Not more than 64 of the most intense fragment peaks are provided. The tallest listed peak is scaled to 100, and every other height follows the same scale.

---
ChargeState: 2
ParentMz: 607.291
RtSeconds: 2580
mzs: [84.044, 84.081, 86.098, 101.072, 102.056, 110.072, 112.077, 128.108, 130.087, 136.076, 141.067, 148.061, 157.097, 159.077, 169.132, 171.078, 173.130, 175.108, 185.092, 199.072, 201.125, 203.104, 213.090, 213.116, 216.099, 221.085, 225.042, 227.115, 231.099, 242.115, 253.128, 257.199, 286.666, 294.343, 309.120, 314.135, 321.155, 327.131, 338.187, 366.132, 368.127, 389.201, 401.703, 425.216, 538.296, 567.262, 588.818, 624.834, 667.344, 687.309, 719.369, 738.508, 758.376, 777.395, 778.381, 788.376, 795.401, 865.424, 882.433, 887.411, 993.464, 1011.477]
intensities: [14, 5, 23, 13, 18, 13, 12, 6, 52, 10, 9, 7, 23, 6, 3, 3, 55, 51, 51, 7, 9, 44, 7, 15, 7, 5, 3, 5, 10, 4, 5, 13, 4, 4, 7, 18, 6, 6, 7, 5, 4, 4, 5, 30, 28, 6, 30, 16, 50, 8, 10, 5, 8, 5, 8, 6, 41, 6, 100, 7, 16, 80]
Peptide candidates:
#1 TTESQELSRY (confident, 99%)
Theoretical neutral mass: 1212.5622 Da | Matched intensity: 67% | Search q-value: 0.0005 | Taxon: Homo sapiens | Observed mass: 1212.567 Da | Residues whose order the peaks leave open: R9-Y10
Ions assigned: y2 338.187, y3 425.216, y4 538.296, y5 667.344, y6 795.401, y7 882.433, y8 1011.477, b2 203.104, y2-NH3 321.155, y6-H2O 777.395, y6-NH3 778.381, y6-H2O 2+ 389.201, y8-H2O 993.464, b2-H2O 185.092, b3-H2O 314.135, a2 175.108, internal LS-CO 173.130, internal LS 201.125, internal SQ 216.099, internal TE 231.099, Imm-E-H2O 84.044, Imm-L/I 86.098, Imm-Q 101.072, Imm-E 102.056, Imm-Y 136.076

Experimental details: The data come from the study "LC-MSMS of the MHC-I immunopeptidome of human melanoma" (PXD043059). The sample under study is from Homo sapiens. Digestion enzyme: none used. Data were collected on orbitrap.